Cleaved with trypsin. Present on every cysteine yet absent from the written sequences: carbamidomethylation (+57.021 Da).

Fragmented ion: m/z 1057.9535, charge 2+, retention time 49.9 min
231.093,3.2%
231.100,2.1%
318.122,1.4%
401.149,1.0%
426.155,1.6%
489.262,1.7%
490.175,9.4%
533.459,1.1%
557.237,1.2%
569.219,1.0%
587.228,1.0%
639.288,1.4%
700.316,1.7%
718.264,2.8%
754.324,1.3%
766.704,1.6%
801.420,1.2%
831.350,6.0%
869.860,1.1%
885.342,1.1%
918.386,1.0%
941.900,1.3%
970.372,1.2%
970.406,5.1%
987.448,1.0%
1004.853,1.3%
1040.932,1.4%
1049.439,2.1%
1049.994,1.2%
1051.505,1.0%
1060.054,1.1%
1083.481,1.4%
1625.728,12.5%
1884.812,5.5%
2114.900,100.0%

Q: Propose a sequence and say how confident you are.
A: TESGDPMLSNIESDEEYAK
ID confidence: 0.99

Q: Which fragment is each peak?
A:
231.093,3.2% unknown
231.100,2.1% b2+
318.122,1.4% unknown
401.149,1.0% internal-GDPM
426.155,1.6% unknown
489.262,1.7% unknown
490.175,9.4% b5+
533.459,1.1% unknown
557.237,1.2% unknown
569.219,1.0% b6-H2O+
587.228,1.0% b6+
639.288,1.4% y5+
700.316,1.7% unknown
718.264,2.8% b7+
754.324,1.3% y6+
766.704,1.6% unknown
801.420,1.2% unknown
831.350,6.0% b8+
869.860,1.1% unknown
885.342,1.1% unknown
918.386,1.0% b9+
941.900,1.3% unknown
970.372,1.2% unknown
970.406,5.1% y8+
987.448,1.0% unknown
1004.853,1.3% unknown
1040.932,1.4% unknown
1049.439,2.1% p-NH3++
1049.994,1.2% unknown
1051.505,1.0% unknown
1060.054,1.1% unknown
1083.481,1.4% y9+
1625.728,12.5% y14+
1884.812,5.5% y17+
2114.900,100.0% p+

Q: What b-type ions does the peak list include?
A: b2, b5, b6, b7, b8 and b9.

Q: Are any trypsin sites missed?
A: Missed sites: 0.

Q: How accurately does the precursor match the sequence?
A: Expected m/z 1057.9572; deviation -3.5 ppm.

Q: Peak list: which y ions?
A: y5, y6, y8, y9, y14 and y17.